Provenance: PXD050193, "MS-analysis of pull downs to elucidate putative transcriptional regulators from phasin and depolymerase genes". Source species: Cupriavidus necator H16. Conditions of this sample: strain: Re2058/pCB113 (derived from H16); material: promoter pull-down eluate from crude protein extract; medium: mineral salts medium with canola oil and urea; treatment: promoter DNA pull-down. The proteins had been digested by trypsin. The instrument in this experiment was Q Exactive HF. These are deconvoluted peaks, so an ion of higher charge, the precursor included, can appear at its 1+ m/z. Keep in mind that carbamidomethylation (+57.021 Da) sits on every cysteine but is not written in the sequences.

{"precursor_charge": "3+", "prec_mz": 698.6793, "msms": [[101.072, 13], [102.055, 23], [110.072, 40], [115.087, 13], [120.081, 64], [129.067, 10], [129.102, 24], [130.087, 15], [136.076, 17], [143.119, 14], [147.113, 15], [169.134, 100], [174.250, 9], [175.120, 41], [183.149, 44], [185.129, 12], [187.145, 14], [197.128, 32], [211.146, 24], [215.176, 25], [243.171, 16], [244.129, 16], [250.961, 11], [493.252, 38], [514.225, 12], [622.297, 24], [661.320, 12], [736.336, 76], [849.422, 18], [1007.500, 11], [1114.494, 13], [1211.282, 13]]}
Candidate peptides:
1. LPVETRDEFGTLNEGFNR [highly likely]
Mods: none | Formula: C91H140N26O31 | Cleavages seen: 7 of 17 | Species: Cupriavidus necator | Neutral mass: 2093.016 Da | Order taken from the database: L1-P2, V3-F9, G10-T11, G15-N17
Fragment annotation: {"immonium E": 102.055, "immonium F": 120.081, "internal PV-CO": 169.134, "y1": 175.120, "a2": 183.149, "internal PV": 197.128, "b2": 211.146, "y4": 493.252, "y5": 622.297, "y6": 736.336, "y7": 849.422, "y9": 1007.500}